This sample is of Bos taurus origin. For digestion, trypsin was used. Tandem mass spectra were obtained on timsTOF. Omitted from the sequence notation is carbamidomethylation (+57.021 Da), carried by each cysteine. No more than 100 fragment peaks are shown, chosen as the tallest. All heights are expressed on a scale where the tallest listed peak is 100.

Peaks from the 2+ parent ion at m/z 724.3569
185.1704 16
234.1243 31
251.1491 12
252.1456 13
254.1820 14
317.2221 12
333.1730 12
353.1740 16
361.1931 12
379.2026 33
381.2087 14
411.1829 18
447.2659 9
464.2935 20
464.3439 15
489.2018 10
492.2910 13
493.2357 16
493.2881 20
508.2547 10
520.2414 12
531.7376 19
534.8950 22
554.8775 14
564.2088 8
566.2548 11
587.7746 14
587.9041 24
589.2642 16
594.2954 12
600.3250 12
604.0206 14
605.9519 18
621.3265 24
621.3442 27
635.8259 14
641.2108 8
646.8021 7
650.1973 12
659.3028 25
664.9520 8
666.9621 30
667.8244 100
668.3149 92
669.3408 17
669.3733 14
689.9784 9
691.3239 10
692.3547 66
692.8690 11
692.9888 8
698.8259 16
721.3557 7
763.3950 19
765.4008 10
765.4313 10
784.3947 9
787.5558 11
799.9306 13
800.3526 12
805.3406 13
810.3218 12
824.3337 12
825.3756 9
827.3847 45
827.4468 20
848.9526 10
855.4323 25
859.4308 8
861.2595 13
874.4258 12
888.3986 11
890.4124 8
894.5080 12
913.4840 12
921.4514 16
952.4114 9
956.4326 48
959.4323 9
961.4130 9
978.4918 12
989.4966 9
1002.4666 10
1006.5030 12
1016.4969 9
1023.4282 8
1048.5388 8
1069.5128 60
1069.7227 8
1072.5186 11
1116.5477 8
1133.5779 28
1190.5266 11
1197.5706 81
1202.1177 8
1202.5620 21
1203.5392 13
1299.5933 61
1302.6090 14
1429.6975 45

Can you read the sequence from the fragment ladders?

Given a precursor m/z of 724.3569 and a charge of 2+, the neutral mass equals 1446.699 Da.

y series from the C-terminal end, starting value H2O + H+ (19.018):
y 317.2221: +298.2043 = unidentified residues
y 827.3847: +510.1626 = unidentified residues
y 956.4326: +129.0479 = E
y 1069.5128: +113.0802 = L/I
y 1197.5706: +128.0578 = Q
Intact peptide (MH+) less the final y ion: 250.14 = a gap consistent with H + L/I

b ions read from the N-terminal end; the starting point is a proton (1.007):
b2 251.1491: +250.1418 = a gap consistent with H + L/I
b3 379.2026: +128.0535 = Q
b4 492.2910: +113.0884 = L/I
b5 621.3442: +129.0532 = E
b6 784.3947: +163.0505 = Y
b7 855.4323: +71.0376 = A
b8 1002.4666: +147.0343 = M(+15.99)
b10 1202.5620: +200.0954 = a gap consistent with A + E
How far from the last b ion to MH+ minus water? 227.13 = a gap consistent with A + R, or L/I + N, or Q + V

Joining the ladders at b 1002.4666 and y 317.2221: 129.03 = E
Joining the ladders at b 1202.5620 and y 317.2221: 71.07 = A

Result: [250.1418 Da]QLEYAM(+15.99)EA[227.13 Da], incomplete where a mass is shown. Any L could be I.

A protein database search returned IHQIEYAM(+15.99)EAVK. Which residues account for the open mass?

The gap of 250.1418 is IH, calculated 250.143.
The gap of 227.13 is VK, calculated 227.163.
Whole peptide: calculated 1446.718 Da, measured 1446.699.

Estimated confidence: 0.99
Annotation: [(317.22, "y3"), (827.38, "y7"), (956.43, "y8"), (1069.51, "y9"), (1197.57, "y10"), (667.82, "y11^2"), (251.15, "b2"), (379.20, "b3"), (492.29, "b4"), (621.34, "b5"), (784.39, "b6"), (855.43, "b7"), (1002.47, "b8"), (566.25, "b9^2"), (1202.56, "b10"), (763.40, "y7-64"), (1133.58, "y10-64"), (635.83, "y11-64^2"), (659.30, "y11-17^2"), (361.19, "b3-18"), (493.24, "b8-17^2"), (464.29, "a4")]